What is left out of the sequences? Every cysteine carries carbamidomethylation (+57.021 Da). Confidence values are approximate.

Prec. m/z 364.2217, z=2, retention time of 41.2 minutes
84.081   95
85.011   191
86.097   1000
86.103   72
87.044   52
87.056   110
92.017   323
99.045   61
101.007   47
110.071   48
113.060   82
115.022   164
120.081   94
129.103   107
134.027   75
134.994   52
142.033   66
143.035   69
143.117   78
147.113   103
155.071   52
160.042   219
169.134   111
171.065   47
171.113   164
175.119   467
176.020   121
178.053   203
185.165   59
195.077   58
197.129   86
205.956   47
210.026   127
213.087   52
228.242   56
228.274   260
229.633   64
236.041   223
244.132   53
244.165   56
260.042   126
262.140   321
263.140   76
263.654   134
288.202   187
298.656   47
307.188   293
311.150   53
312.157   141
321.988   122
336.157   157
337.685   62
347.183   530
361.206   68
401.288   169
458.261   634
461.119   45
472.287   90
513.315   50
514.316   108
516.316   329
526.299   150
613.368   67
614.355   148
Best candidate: LGVPVDK (confidence 99%)
Precursor error: +1.7 ppm
Explained intensity: 31%
Bonds covered: 6 of 6
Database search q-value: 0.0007
Order taken from the database: none
Peaks accounted for:
* 84.081 = immonium K-NH3
* 86.097 = immonium L/I
* 129.103 = y1-H2O
* 143.117 = a2
* 147.113 = y1
* 171.113 = b2
* 229.633 = y4++
* 244.132 = y2-H2O
* 262.140 = y2
* 312.157 = internal-PVD
* 361.206 = y3
* 458.261 = y4
* 614.355 = y6

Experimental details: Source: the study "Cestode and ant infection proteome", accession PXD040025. Taxonomy: Temnothorax nylanderi. Protease for the digest: trypsin. Setup: Q Exactive HF, HCD.